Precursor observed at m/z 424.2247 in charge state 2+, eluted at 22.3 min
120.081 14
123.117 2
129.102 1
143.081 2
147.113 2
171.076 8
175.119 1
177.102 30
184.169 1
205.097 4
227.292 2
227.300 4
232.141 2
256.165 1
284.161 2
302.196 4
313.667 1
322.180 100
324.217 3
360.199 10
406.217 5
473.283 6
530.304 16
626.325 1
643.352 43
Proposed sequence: GFP[Oxidation]GLQGR
Chance of being right: 55%
Alternative assignments: GFP[Oxidation]GIQGR (30%)
Leucine and isoleucine cannot be told apart here.
Fragment ions for the leading candidate: {"imm. F": 120.081, "internal-P[Oxidation]G-CO": 143.081, "internal-P[Oxidation]G": 171.076, "y1": 175.119, "a2": 177.102, "b2": 205.097, "y2": 232.141, "internal-P[Oxidation]GL": 284.161, "y6-NH3^2": 313.667, "y6^2": 322.180, "y3": 360.199, "y4": 473.283, "y5": 530.304, "y6-NH3": 626.325, "y6": 643.352}

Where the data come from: The sample originates from Homo sapiens. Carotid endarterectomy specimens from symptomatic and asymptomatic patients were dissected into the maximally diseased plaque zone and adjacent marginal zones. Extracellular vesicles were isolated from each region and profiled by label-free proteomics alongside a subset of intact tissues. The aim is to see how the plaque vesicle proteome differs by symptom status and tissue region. Proteins were digested with trypsin. The mass spectrometer used was Orbitrap Exploris 480, with HCD as the fragmentation method.